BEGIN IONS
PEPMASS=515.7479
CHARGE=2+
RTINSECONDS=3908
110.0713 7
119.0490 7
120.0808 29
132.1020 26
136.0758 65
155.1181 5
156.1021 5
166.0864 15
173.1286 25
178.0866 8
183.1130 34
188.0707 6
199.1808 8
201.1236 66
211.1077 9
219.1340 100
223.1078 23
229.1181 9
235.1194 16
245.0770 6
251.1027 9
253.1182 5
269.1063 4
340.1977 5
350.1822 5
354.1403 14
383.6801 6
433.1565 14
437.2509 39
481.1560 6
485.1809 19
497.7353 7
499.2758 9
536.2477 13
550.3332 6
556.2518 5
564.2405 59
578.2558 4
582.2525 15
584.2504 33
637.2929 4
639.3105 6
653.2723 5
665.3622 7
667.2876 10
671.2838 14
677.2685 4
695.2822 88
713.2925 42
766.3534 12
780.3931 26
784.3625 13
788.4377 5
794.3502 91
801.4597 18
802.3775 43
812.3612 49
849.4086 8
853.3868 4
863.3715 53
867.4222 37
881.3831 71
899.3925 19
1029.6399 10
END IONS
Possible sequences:
1. EVTDHMVSL: high, 99%
Modifications: none
Elemental formula: C43H71N11O16S
Protein: G-protein coupled receptor 39 (GPR39, O43194)
Residues: 67-75
Observed mass: 1029.481 Da
Order taken from the database: E1-V2, T3-H5
Interpreted peaks: 132.1020 (y1), 219.1340 (y2), 802.3775 (y7), 229.1181 (b2), 582.2525 (b5), 713.2925 (b6), 812.3612 (b7), 899.3925 (b8), 784.3625 (y7-H2O), 211.1077 (b2-H2O), 564.2405 (b5-H2O), 695.2822 (b6-H2O), 794.3502 (b7-H2O), 881.3831 (b8-H2O), 201.1236 (a2), 269.1063 (int HM), 354.1403 (int TDH), 485.1809 (int TDHM), 110.0713 (imm H)

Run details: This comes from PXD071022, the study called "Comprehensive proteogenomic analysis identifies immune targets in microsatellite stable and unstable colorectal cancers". Organism: Homo sapiens. Sample details: material: primary tumor tissue (large intestine); clinical group: colorectal adenocarcinoma; extract: HLA class I peptides (W6/32 immunoprecipitation). Data were acquired on peptides that had not been treated with a protease. Which instrument? Orbitrap Ascend.